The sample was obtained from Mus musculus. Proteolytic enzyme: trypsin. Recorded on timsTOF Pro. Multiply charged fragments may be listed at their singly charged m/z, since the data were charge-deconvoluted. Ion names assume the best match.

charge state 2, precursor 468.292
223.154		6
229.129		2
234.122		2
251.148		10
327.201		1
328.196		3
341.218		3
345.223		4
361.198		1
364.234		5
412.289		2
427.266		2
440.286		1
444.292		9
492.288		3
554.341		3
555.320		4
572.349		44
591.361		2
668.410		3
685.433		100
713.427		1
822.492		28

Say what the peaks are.
345.22  y3+
444.29  y4+
572.35  y5+
685.43  y6+
822.49  y7+
251.15  b2+
364.23  b3+
492.29  b4+
591.36  b5+
229.13  y2-NH3+
328.20  y3-NH3+
427.27  y4-NH3+
555.32  y5-NH3+
668.41  y6-NH3+
223.15  a2+
327.20  int. QVV
341.22  int. LQV
440.29  int. LQVV

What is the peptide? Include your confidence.
LHLQVVAR
Confidence: 0.99

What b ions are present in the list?
b2, b3, b4 and b5.

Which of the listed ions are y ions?
y3, y4, y5, y6 and y7.